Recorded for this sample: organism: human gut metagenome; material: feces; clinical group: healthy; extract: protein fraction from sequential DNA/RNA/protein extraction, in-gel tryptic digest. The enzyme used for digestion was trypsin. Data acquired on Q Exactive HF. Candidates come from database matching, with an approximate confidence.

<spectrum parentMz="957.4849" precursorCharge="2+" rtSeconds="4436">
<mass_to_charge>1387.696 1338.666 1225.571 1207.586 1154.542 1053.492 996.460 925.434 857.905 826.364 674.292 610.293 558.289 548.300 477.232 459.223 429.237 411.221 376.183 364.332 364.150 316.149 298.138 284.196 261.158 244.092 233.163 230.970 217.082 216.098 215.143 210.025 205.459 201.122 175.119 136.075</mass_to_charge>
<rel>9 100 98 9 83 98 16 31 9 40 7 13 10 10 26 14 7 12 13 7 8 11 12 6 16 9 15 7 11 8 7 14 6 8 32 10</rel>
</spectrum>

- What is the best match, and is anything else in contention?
  LFDTVLATGAVSESNYAR (confidence 99%)

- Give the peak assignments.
  136.075 immonium Y; 175.119 y1+; 201.122 int TV; 217.082 int DT; 233.163 a2+; 261.158 b2+; 284.196 int VLA; 298.138 int DTV-H2O; 316.149 int DTV; 364.150 int FDT; 376.183 b3+; 459.223 b4-H2O+; 477.232 b4+; 558.289 b5-H2O+; 610.293 y5+; 826.364 y7+; 925.434 y8+; 996.460 y9+; 1053.492 y10+; 1154.542 y11+; 1225.571 y12+; 1338.666 y13+

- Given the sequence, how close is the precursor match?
  Computed m/z 957.4838, giving +1.1 ppm error.

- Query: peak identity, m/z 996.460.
  At m/z 996.460: y9+, corresponding to the last 9 residues (AVSESNYAR), charge 1+.

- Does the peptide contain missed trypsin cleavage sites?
  It has none.

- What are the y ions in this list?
  y1, y5, y7, y8, y9, y10, y11, y12 and y13.